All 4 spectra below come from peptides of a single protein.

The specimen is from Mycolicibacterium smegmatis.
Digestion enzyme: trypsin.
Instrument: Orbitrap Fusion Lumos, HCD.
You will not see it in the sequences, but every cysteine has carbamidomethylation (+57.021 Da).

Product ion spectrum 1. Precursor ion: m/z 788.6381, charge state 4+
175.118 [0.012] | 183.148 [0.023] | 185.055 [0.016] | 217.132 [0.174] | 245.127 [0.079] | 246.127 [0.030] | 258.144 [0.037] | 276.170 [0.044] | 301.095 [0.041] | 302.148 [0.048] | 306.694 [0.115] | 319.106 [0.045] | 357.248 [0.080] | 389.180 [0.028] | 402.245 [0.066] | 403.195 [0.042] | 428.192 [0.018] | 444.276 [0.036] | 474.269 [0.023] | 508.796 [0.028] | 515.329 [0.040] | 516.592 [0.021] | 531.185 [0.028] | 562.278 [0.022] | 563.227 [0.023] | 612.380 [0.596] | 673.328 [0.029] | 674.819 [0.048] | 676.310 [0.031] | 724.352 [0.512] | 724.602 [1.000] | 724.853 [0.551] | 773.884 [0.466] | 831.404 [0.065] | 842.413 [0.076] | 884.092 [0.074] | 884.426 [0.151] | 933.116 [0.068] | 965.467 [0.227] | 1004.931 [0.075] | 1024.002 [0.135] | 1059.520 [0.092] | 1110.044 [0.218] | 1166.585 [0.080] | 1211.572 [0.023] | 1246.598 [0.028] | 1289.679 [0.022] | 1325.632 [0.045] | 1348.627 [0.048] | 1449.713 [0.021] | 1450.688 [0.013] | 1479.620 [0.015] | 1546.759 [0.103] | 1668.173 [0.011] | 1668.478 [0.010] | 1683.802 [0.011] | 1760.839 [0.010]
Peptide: SGLPFGTCLTASYLHPCGTDEFKPILGGR (0.99)
Ion assignments: y26++++ M+1 724.602, y6 612.380, y26++++ M+2 724.853, y26++++ 724.352, y14++ 773.884, y26+++ 965.467, y20++ 1110.044, int PF-CO 217.132, y24+++ M+1 884.426, y18++ 1024.002, y6++ 306.694, y14 1546.759, y19++ 1059.520, y21++ 1166.585, int PF 245.127, y15++ 842.413, y24+++ 884.092, y25+++ 933.116, y4 402.245, y22+++ 831.404, int PFG 302.148, int GTC 319.106, y24++ 1325.632, int FK 276.170, int PFGT 403.195, int GTC-H2O 301.095, y5 515.329, b3 258.144, y8++ 444.276, int PFGTCL 676.310, int PCGTD 531.185, y9++ 508.796, y22++ 1246.598, int PFGTC 563.227, y12 1289.679, y13 1449.713, b14-H2O 1450.688, y1 175.118

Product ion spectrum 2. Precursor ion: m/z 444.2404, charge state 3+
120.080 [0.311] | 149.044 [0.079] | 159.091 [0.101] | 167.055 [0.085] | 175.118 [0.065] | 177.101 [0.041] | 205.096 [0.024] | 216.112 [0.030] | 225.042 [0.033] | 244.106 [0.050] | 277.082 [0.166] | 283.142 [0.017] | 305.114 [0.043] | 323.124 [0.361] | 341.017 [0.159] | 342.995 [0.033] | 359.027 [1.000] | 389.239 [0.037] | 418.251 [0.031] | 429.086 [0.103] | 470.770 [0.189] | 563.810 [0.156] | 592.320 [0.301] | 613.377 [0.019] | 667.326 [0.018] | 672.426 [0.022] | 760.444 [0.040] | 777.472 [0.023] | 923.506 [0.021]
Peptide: FGWYFLVSRR (0.99)
Ion assignments: imm. F 120.080, y9++ 592.320, y7++ 470.770, y8++ 563.810, imm. W 159.091, y1 175.118, a2 177.101, y6-NH3 760.444, y6++ 389.239, y3 418.251, b2 205.096, y6 777.472, y7-NH3 923.506, y5-NH3 613.377

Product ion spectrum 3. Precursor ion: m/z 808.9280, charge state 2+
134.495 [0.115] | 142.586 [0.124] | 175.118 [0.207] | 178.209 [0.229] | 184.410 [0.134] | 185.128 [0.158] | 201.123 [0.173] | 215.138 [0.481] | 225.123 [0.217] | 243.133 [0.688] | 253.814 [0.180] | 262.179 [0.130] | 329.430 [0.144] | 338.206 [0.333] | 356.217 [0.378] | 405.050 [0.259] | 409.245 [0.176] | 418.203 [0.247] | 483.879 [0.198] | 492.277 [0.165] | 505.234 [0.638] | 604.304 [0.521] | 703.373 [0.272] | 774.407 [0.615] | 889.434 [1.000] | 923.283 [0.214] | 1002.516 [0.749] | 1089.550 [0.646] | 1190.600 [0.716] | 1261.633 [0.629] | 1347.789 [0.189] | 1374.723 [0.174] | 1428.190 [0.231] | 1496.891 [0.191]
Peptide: ELLATSLDAVVSQDR (0.99)
Ion assignments: y8 889.434, y9 1002.516, y11 1190.600, b2 243.133, y10 1089.550, y4 505.234, y12 1261.633, y7 774.407, y5 604.304, a2 215.138, b3 356.217, b3-H2O 338.206, y6 703.373, y3 418.203, b2-H2O 225.123, y1 175.118, b4-H2O 409.245, y13 1374.723, int SL 201.123, int LA 185.128

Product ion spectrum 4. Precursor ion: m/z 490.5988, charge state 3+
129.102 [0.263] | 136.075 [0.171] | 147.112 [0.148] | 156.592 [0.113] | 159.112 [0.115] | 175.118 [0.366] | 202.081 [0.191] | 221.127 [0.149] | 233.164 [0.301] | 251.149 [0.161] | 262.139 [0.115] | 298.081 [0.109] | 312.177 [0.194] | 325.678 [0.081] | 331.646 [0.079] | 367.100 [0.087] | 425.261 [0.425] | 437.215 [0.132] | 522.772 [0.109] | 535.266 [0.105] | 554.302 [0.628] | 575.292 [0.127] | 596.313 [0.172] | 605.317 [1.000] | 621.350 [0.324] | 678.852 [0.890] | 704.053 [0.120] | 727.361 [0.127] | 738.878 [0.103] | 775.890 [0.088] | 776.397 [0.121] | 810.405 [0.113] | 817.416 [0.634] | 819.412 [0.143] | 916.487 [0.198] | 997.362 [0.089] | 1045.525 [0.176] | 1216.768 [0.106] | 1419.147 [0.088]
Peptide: LFVRGDEVELHR (0.99)
Ion assignments: y10++ 605.317, y11++ 678.852, b7 817.416, y4 554.302, y3 425.261, y1 175.118, a2 233.164, b8 916.487, y2 312.177, b9 1045.525, y10-H2O++ 596.313, int LH 251.149, y2++ 156.592

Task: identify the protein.
Galactofuranosyltransferase GlfT1 (glfT1, A0R5Z2).

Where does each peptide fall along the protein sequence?
ELLATSLDAVVSQDR (18-32), LFVRGDEVELHR (188-199), SGLPFGTCLTASYLHPCGTDEFKPILGGR (204-232), FGWYFLVSRR (271-280).

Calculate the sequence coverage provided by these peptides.
66 of 302 residues, which is 22%.